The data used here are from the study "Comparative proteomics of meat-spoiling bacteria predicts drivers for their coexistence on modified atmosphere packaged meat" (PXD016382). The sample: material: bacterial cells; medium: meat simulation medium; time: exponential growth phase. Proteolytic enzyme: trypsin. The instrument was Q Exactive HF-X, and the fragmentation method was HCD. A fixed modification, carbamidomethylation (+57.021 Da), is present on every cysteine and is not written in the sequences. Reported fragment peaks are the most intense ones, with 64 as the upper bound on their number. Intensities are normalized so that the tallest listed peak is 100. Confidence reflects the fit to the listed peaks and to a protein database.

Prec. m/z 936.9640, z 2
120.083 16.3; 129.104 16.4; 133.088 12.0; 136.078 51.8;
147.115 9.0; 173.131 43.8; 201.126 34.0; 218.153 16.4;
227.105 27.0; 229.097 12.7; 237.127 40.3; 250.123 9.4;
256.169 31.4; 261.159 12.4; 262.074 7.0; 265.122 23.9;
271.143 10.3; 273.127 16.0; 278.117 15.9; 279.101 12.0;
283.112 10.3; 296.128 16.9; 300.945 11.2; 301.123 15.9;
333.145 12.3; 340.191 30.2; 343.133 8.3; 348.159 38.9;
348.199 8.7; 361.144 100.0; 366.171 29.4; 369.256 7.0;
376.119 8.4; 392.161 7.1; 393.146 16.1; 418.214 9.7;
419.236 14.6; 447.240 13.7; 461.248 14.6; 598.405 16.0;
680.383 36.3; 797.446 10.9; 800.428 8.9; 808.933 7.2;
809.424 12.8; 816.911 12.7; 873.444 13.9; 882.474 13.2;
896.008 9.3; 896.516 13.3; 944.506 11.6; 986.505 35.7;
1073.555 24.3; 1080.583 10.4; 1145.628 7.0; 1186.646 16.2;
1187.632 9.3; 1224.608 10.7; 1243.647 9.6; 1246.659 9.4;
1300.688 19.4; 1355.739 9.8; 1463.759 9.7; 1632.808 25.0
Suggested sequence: TVFAIQHFELNYNNY
Probability correct: 99%
Modified residues: none
Formula: C88H121N21O25
Error: +15.6 ppm
Measured neutral mass: 1871.913 Da
Order not shown by the fragments: T1-V2, I5-H7, N14-Y15
Assigned peaks:
120.083 16.3 Imm-F; 129.104 16.4 unknown; 133.088 12.0 unknown; 136.078 51.8 Imm-Y;
147.115 9.0 unknown; 173.131 43.8 a2; 201.126 34.0 b2; 218.153 16.4 unknown;
227.105 27.0 unknown; 229.097 12.7 unknown; 237.127 40.3 unknown; 250.123 9.4 unknown;
256.169 31.4 unknown; 261.159 12.4 unknown; 262.074 7.0 unknown; 265.122 23.9 unknown;
271.143 10.3 unknown; 273.127 16.0 unknown; 278.117 15.9 y2-H2O; 279.101 12.0 y2-NH3;
283.112 10.3 unknown; 296.128 16.9 y2; 300.945 11.2 unknown; 301.123 15.9 unknown;
333.145 12.3 unknown; 340.191 30.2 unknown; 343.133 8.3 unknown; 348.159 38.9 unknown;
348.199 8.7 b3; 361.144 100.0 unknown; 366.171 29.4 unknown; 369.256 7.0 unknown;
376.119 8.4 unknown; 392.161 7.1 y3-H2O; 393.146 16.1 y3-NH3; 418.214 9.7 unknown;
419.236 14.6 b4; 447.240 13.7 unknown; 461.248 14.6 unknown; 598.405 16.0 unknown;
680.383 36.3 unknown; 797.446 10.9 b7; 800.428 8.9 unknown; 808.933 7.2 unknown;
809.424 12.8 unknown; 816.911 12.7 unknown; 873.444 13.9 unknown; 882.474 13.2 unknown;
896.008 9.3 unknown; 896.516 13.3 unknown; 944.506 11.6 b8; 986.505 35.7 unknown;
1073.555 24.3 b9; 1080.583 10.4 unknown; 1145.628 7.0 unknown; 1186.646 16.2 b10;
1187.632 9.3 unknown; 1224.608 10.7 unknown; 1243.647 9.6 unknown; 1246.659 9.4 unknown;
1300.688 19.4 b11; 1355.739 9.8 unknown; 1463.759 9.7 b12; 1632.808 25.0 unknown